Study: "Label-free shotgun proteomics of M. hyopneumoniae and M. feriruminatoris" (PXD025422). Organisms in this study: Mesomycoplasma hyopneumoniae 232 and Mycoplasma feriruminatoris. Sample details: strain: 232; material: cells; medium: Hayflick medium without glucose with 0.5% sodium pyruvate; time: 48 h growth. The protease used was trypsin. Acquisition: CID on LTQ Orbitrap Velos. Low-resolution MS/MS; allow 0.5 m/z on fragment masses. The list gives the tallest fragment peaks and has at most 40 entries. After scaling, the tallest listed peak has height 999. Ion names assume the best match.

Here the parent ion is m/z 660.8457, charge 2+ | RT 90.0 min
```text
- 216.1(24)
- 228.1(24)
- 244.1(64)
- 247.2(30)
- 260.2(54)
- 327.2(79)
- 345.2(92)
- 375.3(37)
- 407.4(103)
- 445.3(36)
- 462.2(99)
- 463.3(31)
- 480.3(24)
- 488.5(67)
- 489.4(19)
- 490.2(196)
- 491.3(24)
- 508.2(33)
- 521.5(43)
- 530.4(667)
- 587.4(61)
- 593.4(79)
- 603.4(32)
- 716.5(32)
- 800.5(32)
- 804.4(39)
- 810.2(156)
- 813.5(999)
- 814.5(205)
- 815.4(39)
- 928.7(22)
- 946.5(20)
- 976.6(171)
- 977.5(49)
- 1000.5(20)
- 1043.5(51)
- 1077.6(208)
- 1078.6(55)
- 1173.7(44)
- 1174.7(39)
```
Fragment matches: y2 at 260.2; y3 at 375.3; y4 at 488.5; y5 at 603.4; y6 at 716.5; y7 at 813.5; y7++ at 407.4; y8 at 976.6; y9 at 1077.6; b2 at 244.1; b3 at 345.2; b4 at 508.2; b8 at 946.5; y9-H2O++ at 530.4; b3-H2O at 327.2; b4-H2O at 490.2; b5-H2O at 587.4; b9-H2O at 1043.5; a2 at 216.1; a4 at 480.3; y4 isotope at 489.4; y7 isotope at 814.5; y8 isotope at 977.5; y9 isotope at 1078.6
Interpretation: GWTYPIDIDIK - secure, 99%
Molecular formula: C63H93N13O18
Precursor error: +0.5 ppm
Intensity explained: 82%
Bond coverage: 8 of 10
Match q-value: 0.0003
Protein match: P110 membrane protein (p110, Q600G1)
Position in protein: 757-767
Species: Mesomycoplasma hyopneumoniae